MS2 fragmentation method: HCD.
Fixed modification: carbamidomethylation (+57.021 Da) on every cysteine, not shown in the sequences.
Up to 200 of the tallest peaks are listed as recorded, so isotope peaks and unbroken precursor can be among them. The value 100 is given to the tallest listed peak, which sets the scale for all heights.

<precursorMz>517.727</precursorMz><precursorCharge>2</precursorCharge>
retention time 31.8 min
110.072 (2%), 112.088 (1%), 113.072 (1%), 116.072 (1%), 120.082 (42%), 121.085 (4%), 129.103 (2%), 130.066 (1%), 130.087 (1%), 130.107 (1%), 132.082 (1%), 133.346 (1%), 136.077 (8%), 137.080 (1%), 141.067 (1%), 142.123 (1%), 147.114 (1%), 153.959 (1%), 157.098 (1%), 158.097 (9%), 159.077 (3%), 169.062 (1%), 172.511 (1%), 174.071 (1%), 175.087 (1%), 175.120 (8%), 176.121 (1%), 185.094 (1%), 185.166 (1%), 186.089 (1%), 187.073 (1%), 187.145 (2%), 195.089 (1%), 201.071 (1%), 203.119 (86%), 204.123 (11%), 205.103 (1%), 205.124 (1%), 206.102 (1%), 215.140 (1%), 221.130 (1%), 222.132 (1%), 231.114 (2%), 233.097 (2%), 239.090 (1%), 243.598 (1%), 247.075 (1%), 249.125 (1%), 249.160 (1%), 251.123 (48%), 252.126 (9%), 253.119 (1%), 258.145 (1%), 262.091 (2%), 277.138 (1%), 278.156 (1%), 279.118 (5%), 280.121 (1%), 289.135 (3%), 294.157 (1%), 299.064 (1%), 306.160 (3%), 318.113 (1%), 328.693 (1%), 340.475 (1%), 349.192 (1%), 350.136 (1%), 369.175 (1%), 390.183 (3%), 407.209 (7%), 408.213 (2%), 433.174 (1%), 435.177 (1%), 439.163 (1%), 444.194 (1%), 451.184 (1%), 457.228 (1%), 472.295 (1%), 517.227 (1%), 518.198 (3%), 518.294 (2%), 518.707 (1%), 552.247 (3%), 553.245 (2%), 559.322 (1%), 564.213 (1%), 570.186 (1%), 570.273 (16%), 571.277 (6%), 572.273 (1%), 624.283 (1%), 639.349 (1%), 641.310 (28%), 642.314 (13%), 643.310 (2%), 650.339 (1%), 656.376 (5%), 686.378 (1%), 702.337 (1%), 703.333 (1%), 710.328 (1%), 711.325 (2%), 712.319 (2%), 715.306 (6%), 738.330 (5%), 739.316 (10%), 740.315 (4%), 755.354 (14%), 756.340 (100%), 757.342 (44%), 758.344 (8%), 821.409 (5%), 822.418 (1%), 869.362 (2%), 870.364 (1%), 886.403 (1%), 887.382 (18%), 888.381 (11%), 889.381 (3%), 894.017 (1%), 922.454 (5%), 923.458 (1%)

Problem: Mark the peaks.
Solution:
ion	m/z
y1 +R	175.120
y2 +M	306.160
y3 +T	407.209
y4 +Y	570.273
y5 +A	641.310
y6 +N[+0.9840]	756.340
y7 +M	887.382
y7++	444.194
b2 +FM	279.118
y2-NH3	289.135
y3-NH3	390.183
y5-NH3	624.283
y6-H2O	738.330
y6-NH3	739.316
y7-H2O	869.362
a2	251.123
int. N[+0.9840]A-CO	159.077
int. N[+0.9840]A	187.073
int. TM-CO	205.103
int. TM	233.097
int. MN[+0.9840]	247.075
int. MN[+0.9840]A	318.113
int. N[+0.9840]AY	350.136
int. N[+0.9840]AYT	451.184
immonium R-NH3	112.088
immonium F	120.082
immonium Y	136.077
immonium F M+1	121.085
immonium Y M+1	137.080
y1 M+1	176.121
a2 M+1	252.126
b2 M+1	280.121
y3 M+1	408.213
y4 M+1	571.277
y5 M+1	642.314
y6-NH3 M+1	740.315
y6 M+1	757.342
y6 M+2	758.344
y7-H2O M+1	870.364
y7 M+1	888.381
y7 M+2	889.381

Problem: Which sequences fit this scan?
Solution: FMN[+0.9840]AYTMR
Confidence: 99%
Competing matches: none

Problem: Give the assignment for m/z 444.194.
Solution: m/z 444.194 corresponds to y7++, i.e. the last 7 residues (MNAYTMR), charge 2+.

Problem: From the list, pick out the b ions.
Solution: b2.